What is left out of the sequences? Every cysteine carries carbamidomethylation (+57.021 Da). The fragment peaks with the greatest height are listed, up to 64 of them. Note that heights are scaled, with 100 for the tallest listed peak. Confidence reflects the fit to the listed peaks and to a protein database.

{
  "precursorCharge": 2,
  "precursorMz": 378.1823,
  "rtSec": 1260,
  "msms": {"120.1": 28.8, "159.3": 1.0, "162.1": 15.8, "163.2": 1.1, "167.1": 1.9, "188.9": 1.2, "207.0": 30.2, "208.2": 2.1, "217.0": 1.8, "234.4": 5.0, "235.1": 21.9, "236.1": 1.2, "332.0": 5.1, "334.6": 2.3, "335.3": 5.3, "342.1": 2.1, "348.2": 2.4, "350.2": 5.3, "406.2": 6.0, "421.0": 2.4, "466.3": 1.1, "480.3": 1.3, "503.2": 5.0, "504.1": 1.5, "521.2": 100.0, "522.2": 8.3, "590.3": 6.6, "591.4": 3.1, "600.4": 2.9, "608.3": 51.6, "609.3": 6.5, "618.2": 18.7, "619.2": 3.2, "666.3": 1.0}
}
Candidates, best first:
* FSDATSK: 0.99
Mods: none
Chemical formula: C32H50N8O13
Precursor mass error: +0.4 ppm
Bonds covered: 4 of 6
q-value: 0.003
Protein's organism: Homo sapiens
Order taken from the database: T5-K7
Marked peaks:
- 207.0: a2
- 235.1: b2
- 332.0: b3-H2O
- 335.3: y3
- 350.2: b3
- 406.2: y4
- 421.0: b4
- 503.2: y5-H2O
- 521.2: y5
- 590.3: y6-H2O
- 591.4: y6-H2O+i
- 608.3: y6

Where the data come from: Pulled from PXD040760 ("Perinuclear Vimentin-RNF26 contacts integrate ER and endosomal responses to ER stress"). Material from Homo sapiens was analysed. The sample: material: gel band from GST pull-down; extract: in-gel tryptic digest of silver-stained SDS-PAGE band. Enzymatic digestion was performed using trypsin. The instrument in this experiment was LTQ FT Ultra; ions were fragmented by CID. Fragment m/z values are accurate only to about 0.5.